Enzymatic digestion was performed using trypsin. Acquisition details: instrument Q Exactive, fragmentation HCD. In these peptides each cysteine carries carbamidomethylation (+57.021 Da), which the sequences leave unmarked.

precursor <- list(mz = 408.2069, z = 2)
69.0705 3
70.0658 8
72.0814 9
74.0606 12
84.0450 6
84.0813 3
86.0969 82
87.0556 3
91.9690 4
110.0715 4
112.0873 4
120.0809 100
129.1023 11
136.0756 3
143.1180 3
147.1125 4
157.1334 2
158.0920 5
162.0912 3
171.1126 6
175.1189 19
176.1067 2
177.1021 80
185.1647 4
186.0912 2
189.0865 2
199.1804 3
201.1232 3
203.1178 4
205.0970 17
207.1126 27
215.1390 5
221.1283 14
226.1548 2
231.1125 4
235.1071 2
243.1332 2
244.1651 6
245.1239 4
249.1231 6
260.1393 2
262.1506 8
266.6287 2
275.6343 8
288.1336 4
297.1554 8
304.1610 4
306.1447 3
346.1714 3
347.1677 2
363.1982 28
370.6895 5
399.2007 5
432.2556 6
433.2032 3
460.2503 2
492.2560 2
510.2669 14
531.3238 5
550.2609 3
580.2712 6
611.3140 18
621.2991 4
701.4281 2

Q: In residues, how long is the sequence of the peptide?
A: It has 7 residues.

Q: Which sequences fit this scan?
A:
1. GFTFTSR - 95%

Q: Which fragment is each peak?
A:
  120.0809 Imm-F
  177.1021 a2
  363.1982 y3
  175.1189 y1
  611.3140 y5
  205.0970 b2
  221.1283 int. FT-CO
  510.2669 y4
  74.0606 Imm-T
  297.1554 y5-H2O++
  262.1506 y2
  249.1231 int. FT
  158.0920 y1-NH3
  399.2007 prec-H2O++
  370.6895 y6-H2O++
  231.1125 int. FT-H2O
  112.0873 Imm-R-NH3
  288.1336 b3-H2O
  245.1239 y2-NH3
  306.1447 b3
  346.1714 y3-NH3
  492.2560 y4-H2O
  189.0865 int. TS

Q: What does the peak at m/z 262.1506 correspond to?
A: The m/z 262.1506 peak is y2, meaning the last 2 residues (SR), charge 1+.